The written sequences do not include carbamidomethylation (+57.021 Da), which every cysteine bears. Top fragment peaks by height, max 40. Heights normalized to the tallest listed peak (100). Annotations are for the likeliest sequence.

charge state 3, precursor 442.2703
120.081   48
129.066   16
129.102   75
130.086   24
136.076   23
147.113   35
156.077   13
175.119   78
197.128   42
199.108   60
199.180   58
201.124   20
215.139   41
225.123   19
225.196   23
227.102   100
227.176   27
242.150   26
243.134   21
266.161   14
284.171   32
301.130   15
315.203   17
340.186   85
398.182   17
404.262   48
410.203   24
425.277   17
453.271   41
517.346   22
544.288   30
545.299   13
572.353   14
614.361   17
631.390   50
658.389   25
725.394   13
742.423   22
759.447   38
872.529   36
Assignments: y1 = 175.119, LT-H2O internal = 197.128, a2 = 199.108, II-CO internal = 199.180, LT internal = 215.139, EI-H2O internal = 225.123, b2 = 227.102, II internal = 227.176, LQ internal = 242.150, EI internal = 243.134, b3 = 340.186, y3 = 404.262, a4 = 425.277, b4 = 453.271, y4 = 517.346, y5-NH3 = 614.361, y5 = 631.390, y6-NH3 = 742.423, y6 = 759.447, y7 = 872.529
Peptide: PEIILQNLTKR - 99%
PTMs: none; Molecular formula: C59H105N17O17; Error: +1.2 ppm; Protein: ABC transporter, ATP-binding protein (TDE_0182, Q73RA9); Location: 2-12; Species: Treponema denticola

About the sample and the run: Organism of origin: Treponema denticola ATCC 35405. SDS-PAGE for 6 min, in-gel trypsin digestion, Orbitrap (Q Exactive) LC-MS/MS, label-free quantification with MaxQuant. The digest was prepared with trypsin. Note that the instrument was Q Exactive.